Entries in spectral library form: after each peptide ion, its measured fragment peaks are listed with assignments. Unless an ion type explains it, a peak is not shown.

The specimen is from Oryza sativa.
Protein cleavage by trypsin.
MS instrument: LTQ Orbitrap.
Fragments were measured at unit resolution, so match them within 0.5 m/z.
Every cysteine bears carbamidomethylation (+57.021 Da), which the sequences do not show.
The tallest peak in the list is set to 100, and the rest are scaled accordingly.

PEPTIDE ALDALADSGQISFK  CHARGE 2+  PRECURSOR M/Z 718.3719
294.3, 20 (y2)
300.0, 8 (b3)
371.2, 15 (b4)
381.4, 31 (y3)
456.2, 11 (a5)
484.0, 18 (b5)
494.3, 14 (y4)
527.4, 11 (a6)
555.2, 22 (b6)
670.4, 19 (b7)
679.4, 19 (y6)
709.4, 17 (precursor-H2O 2+)
757.2, 13 (b8)
766.4, 30 (y7)
881.3, 49 (y8)
934.4, 6 (y9-H2O)
942.2, 19 (b10)
952.3, 100 (y9)
1037.4, 5 (b11-H2O)
1055.4, 65 (b11)
1065.5, 10 (y10)
1136.6, 13 (y11)
1142.4, 35 (b12)
1251.5, 4 (y12)
1271.5, 13 (b13-H2O)
Est. probability: 0.99

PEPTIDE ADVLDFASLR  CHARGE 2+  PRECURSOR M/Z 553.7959
286.1, 57 (b3)
375.2, 69 (y3)
446.5, 64 (y4)
460.9, 47 (y8 2+)
545.1, 27 (precursor-H2O 2+)
593.2, 26 (y5)
661.2, 27 (b6)
708.5, 100 (y6)
709.7, 46 (y6 13C)
732.3, 55 (b7)
819.5, 26 (b8)
821.3, 30 (y7)
Est. probability: 0.99

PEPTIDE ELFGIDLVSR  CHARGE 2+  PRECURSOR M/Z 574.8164
175.2, 4 (y1)
262.2, 18 (y2)
361.3, 29 (y3)
453.9, 23 (y8 2+)
560.3, 8 (b5)
589.4, 100 (y5)
590.5, 11 (y5 13C)
675.2, 4 (b6)
702.6, 9 (y6)
759.4, 14 (y7)
788.5, 5 (b7)
869.5, 4 (b8-H2O)
906.5, 28 (y8)
907.7, 3 (y8 13C)
Est. probability: 0.99